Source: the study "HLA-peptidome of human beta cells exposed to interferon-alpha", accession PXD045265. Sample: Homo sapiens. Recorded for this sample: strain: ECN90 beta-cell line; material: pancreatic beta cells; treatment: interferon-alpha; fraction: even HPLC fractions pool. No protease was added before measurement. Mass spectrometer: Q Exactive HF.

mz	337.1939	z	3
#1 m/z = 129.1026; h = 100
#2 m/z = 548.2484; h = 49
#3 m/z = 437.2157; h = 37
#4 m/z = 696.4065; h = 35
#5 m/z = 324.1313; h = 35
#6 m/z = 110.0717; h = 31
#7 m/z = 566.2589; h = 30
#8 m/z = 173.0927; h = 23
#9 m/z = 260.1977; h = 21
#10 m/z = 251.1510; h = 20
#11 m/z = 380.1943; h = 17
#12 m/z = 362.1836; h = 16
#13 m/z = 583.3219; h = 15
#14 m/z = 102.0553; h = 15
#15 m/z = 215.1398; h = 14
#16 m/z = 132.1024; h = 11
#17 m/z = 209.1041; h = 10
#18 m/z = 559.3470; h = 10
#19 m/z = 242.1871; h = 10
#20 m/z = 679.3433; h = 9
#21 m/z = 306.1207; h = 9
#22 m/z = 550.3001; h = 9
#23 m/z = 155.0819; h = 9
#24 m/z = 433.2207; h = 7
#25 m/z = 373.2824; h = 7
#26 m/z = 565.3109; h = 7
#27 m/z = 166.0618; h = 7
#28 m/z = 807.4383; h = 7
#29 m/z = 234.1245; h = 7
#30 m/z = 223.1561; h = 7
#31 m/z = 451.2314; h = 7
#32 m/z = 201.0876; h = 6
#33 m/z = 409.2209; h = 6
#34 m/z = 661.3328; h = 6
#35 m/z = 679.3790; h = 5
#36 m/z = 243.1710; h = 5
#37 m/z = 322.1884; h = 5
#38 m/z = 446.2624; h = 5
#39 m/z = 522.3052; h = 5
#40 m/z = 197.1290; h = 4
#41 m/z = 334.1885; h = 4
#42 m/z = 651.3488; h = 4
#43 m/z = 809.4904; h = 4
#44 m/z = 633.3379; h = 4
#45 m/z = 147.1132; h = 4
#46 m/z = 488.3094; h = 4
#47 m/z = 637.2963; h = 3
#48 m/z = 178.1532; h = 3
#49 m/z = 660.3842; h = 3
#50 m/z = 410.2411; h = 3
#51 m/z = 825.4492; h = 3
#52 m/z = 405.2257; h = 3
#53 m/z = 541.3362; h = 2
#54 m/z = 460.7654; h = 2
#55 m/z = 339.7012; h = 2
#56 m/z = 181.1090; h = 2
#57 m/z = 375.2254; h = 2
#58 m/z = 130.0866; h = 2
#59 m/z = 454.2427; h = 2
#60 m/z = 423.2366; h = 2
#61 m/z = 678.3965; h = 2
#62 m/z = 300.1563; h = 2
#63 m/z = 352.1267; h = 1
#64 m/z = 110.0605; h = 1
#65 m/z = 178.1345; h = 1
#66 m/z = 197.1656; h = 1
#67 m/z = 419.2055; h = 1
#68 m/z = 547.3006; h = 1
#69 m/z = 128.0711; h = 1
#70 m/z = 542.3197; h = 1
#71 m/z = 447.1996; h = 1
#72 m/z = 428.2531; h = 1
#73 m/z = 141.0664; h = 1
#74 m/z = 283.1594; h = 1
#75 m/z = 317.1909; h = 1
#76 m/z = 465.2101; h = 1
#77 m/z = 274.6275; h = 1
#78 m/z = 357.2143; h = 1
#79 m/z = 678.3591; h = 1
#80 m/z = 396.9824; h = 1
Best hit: AELHADLKI
Estimated probability: 95%
PTMs: none | Theoretical neutral mass: 1008.5604 Da | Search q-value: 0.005 | From protein: Alpha-2-macroglobulin receptor-associated protein (LRPAP1, P30533) | Neutral mass: 1008.560 Da
Peaks accounted for:
102.0553  Imm-E
110.0717  Imm-H
132.1024  y1
173.0927  a2
201.0876  b2
242.1871  y2-H2O
243.1710  y2-NH3
260.1977  y2
300.1563  int ADL
322.1884  int LHA
324.1313  int HAD
339.7012  y6-H2O²⁺
357.2143  int DLK
362.1836  int ELH-H2O
373.2824  y3
380.1943  int ELH
423.2366  a4
428.2531  int ADLK
433.2207  b4-H2O
437.2157  int LHAD
451.2314  b4
460.7654  y8-H2O²⁺
488.3094  y4
541.3362  y5-H2O
542.3197  y5-NH3
559.3470  y5
637.2963  b6
678.3965  y6-H2O
679.3790  y6-NH3
696.4065  y6
809.4904  y7